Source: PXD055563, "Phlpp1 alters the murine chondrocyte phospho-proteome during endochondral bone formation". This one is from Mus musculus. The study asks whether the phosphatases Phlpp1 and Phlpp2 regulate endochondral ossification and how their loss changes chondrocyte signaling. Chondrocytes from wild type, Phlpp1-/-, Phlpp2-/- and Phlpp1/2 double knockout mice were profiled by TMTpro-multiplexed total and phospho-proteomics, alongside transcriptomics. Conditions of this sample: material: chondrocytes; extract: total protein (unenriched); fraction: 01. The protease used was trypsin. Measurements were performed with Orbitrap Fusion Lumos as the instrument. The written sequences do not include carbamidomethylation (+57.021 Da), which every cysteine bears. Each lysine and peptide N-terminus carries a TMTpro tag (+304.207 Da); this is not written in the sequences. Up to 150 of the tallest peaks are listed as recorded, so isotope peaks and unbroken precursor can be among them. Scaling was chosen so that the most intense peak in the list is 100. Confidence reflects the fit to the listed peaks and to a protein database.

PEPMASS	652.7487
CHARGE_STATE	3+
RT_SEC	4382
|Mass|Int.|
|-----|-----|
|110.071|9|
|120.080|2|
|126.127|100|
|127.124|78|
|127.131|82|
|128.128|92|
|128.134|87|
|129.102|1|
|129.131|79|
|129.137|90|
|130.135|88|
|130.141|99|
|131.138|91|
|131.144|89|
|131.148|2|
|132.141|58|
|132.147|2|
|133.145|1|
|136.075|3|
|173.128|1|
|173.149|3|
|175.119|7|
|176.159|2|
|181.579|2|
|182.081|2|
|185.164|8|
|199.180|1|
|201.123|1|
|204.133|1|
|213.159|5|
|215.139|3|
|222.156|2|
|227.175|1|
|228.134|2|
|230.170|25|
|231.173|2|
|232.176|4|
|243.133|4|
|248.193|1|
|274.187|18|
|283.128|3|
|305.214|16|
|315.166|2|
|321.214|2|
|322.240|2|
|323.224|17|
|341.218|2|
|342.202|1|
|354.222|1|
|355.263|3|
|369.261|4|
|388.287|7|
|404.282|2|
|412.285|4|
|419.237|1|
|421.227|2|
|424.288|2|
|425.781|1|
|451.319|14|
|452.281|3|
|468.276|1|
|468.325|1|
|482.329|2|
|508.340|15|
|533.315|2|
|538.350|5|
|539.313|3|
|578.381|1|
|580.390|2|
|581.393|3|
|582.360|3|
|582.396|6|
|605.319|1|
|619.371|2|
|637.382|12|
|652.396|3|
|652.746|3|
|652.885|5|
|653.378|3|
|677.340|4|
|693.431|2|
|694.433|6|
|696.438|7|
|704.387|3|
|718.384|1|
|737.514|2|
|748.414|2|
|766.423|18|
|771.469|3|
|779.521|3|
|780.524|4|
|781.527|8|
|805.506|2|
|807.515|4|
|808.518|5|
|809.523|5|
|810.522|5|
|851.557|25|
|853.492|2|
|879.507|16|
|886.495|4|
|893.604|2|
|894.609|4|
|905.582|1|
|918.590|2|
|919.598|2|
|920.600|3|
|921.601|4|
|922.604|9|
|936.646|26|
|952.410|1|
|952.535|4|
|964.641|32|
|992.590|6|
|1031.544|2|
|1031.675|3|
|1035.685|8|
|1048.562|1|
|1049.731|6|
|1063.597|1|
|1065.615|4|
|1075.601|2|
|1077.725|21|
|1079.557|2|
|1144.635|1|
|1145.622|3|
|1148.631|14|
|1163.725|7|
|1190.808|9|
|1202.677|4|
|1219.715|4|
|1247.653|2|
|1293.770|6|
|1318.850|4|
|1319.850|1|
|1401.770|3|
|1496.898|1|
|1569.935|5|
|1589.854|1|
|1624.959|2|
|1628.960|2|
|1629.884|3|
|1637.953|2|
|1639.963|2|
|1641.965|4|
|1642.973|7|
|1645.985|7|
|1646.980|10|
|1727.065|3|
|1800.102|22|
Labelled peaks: y1 +K 451.319, y2 +G 508.340, y3 +E 637.382, y4 +E 766.423, y5 +L 879.507, y6 +I 992.590, y8 +NI 1219.715, b1 +K 737.514, b1^2 369.261, b2 +N 851.557, b3 +I 964.641, b4 +I 1077.725, b5 +L 1190.808, y3-H2O 619.371, y4-H2O 748.414, a3 936.646, a4 1049.731, precursor^3 652.746, NII internal 341.218, whole tag 305.214, reporter 126.127, reporter 127.124, reporter 127.131, reporter 128.128, reporter 128.134, reporter 129.131, reporter 129.137, reporter 130.135, reporter 130.141, reporter 131.138, reporter 131.144, reporter 131.148, reporter 132.141, reporter 132.147, reporter 133.145
Assignment: KNIILEEGK
Certainty: confident, 99%
Modified residues: only the fixed ones; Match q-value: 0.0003; Protein: Cofilin-1 (Cfl1, P18760); Location: 45-53; Taxon: Mus musculus; Order taken from the database: none